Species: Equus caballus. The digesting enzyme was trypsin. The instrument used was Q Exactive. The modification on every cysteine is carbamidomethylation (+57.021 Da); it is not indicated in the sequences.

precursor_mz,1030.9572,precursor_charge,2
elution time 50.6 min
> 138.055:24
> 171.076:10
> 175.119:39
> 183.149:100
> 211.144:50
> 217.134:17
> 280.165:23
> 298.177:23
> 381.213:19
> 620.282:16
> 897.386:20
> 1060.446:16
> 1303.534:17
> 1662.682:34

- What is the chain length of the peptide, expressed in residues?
  Residues: 17.

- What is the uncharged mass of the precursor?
  Take the m/z, subtract 1.00728, multiply what remains by 2, and you get 2059.900 Da.

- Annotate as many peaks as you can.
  {"y1": 175.119, "a2": 183.149, "b2": 211.144, "b3-18": 280.165, "b3": 298.177, "b4-18": 381.213, "y5": 620.282, "y7": 897.386, "y8": 1060.446, "y10": 1303.534, "y13": 1662.682}

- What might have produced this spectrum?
  1. PLSTPFDNEYYNGLCDR (confidence 0.99)